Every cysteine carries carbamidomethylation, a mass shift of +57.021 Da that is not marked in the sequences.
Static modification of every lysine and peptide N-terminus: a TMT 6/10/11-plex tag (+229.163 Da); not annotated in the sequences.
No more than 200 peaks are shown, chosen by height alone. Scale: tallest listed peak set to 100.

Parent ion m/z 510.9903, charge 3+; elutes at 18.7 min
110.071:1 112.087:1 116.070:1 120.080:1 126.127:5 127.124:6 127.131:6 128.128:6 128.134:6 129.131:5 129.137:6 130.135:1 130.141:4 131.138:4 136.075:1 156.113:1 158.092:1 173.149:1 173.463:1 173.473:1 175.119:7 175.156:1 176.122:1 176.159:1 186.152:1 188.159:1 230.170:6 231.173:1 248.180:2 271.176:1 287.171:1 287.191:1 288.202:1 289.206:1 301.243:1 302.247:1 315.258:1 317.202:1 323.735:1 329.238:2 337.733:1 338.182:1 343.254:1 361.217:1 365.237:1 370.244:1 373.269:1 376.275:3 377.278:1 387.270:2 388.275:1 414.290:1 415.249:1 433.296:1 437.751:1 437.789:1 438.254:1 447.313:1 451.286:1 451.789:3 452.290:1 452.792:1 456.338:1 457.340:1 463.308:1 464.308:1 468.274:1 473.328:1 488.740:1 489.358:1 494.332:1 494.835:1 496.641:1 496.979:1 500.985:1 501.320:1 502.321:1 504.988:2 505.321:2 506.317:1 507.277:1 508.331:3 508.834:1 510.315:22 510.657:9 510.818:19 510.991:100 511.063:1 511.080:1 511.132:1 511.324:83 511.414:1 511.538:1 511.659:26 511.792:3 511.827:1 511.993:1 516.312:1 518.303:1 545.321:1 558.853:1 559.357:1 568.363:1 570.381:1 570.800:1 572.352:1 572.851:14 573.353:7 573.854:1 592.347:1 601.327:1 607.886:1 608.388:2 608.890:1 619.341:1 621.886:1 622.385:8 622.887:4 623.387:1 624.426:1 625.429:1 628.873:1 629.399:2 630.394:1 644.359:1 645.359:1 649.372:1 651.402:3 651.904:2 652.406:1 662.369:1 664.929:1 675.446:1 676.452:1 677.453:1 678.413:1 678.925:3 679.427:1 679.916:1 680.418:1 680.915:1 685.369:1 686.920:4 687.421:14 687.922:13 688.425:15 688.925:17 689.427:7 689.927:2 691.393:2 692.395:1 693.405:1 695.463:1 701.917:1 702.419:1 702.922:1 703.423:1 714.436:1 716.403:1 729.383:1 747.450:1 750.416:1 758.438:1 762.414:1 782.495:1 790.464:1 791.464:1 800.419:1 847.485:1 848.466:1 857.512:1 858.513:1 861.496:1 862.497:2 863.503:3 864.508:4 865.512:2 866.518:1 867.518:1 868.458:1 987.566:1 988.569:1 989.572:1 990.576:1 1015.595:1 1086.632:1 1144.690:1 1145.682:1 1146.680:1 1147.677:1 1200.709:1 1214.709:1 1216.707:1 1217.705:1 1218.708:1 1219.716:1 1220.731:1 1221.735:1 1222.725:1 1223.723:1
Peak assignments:
- 175.12: y1 +R
- 288.20: y2 +L
- 387.27: y3 +V
- 516.31: y4 +E
- 629.40: y5 +I
- 758.44: y6 +E
- 857.51: y7 +V
- 607.89: y8++ +K
- 317.20: b1 +S
- 337.73: b2++ +K
- 451.79: b4++ +VE
- 508.33: b5++ +I
- 1144.69: b6 +E
- 572.85: b6++
- 622.39: b7++ +V
- 678.93: b8++ +L
- 158.09: y1-NH3
- 271.18: y2-NH3
- 370.24: y3-NH3
- 289.21: a1
- 504.99: p-H2O+++
- 505.32: p-NH3+++
- 510.99: p+++
- 112.09: imm(R-NH3)
- 230.17: intact tag
- 126.13: reporter ion
- 127.12: reporter ion
- 127.13: reporter ion
- 128.13: reporter ion
- 128.13: reporter ion
- 129.13: reporter ion
- 129.14: reporter ion
- 130.14: reporter ion
- 130.14: reporter ion
- 131.14: reporter ion
- 176.12: y1 isotope
- 231.17: intact tag isotope
- 388.28: y3 isotope
- 452.29: b4++ isotope
- 452.79: b4++ 2nd isotope
- 508.83: b5++ isotope
- 573.35: b6++ isotope
- 573.85: b6++ 2nd isotope
- 622.89: b7++ isotope
- 623.39: b7++ 2nd isotope
- 679.43: b8++ isotope
- 858.51: y7 isotope
Possible peptides:
1) SKVEIEVLR [secure, 99%]
Calculated mass: 1529.9547 Da
Precursor error: -3.7 ppm
Bonds covered: 8 of 8
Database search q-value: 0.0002
Protein match: Exocyst complex component SEC5 (CTHT_0033650, G0S5U5)
Species: Chaetomium thermophilum
Stretches of unproven order: none

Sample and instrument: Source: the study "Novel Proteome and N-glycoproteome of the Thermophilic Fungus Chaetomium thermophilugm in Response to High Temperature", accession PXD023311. Sample origin: Thermochaetoides thermophila. Sample details: strain: CGMCC 3.17990; material: mycelium; medium: CCM medium; time: 3 days growth; temperature: 30, 50 and 55 °C mixed in one TMT set; fraction: 9. Digested with trypsin. The instrument was Q Exactive Plus, and the fragmentation method was HCD.